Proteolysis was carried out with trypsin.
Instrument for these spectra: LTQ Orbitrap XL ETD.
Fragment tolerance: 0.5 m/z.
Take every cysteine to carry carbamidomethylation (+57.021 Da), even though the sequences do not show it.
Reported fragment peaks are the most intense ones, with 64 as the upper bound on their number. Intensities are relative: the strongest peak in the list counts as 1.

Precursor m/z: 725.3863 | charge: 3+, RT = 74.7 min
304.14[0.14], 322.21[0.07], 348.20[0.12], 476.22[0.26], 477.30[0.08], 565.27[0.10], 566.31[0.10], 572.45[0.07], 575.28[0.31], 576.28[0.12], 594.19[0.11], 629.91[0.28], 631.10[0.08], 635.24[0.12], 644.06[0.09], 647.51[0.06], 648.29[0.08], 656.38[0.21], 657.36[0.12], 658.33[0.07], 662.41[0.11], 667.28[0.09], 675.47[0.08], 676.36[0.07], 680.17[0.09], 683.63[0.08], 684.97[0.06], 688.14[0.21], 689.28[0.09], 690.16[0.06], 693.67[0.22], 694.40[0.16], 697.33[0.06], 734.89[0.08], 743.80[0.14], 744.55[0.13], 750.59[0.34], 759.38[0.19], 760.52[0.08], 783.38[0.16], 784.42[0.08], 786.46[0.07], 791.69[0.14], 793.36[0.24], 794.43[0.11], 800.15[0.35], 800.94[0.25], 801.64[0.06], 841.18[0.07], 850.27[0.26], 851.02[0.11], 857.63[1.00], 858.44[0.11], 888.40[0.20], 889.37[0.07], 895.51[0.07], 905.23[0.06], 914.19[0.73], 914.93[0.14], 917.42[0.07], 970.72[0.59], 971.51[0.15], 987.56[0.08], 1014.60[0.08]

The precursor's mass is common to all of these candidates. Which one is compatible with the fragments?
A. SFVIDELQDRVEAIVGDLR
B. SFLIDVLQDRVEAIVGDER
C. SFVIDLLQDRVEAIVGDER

(B)

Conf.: 99%
Annotated peaks:
y2 304.14
b3 348.20
y4 476.22
y4 iso1 477.30
y10²⁺ 572.45
y5 575.28
y11²⁺ 629.91
b11²⁺ 644.06
b6 675.47
y12-H2O²⁺ 684.97
b13-H2O²⁺ 734.89
b13²⁺ 743.80
y13²⁺ 750.59
y7 759.38
y7 iso1 760.52
y14²⁺ 800.15
b15²⁺ 850.27
y15²⁺ 857.63
y8 888.40
y8 iso1 889.37
y16²⁺ 914.19
y17²⁺ 970.72
y9 987.56